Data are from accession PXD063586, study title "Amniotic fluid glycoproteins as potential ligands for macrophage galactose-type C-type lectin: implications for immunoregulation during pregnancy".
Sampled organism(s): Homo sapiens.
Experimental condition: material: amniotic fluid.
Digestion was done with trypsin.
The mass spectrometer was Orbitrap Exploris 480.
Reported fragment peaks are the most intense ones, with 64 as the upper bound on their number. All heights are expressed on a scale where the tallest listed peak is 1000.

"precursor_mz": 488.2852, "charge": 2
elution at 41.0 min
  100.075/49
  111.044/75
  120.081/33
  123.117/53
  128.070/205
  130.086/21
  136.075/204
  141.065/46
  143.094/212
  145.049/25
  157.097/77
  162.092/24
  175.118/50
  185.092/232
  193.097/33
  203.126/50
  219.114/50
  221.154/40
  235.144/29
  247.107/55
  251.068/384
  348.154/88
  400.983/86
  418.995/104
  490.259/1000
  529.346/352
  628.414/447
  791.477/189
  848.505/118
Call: (+26)-TGYVLQIR, 0.75; something unlisted, 0.25
Fragment assignments: 100.075 -> a(1), 128.070 -> b(1), 136.075 -> imm. Y, 157.097 -> a(2), 175.118 -> y(1), 185.092 -> b(2), 348.154 -> b(3), 529.346 -> y(4), 628.414 -> y(5), 791.477 -> y(6), 848.505 -> y(7)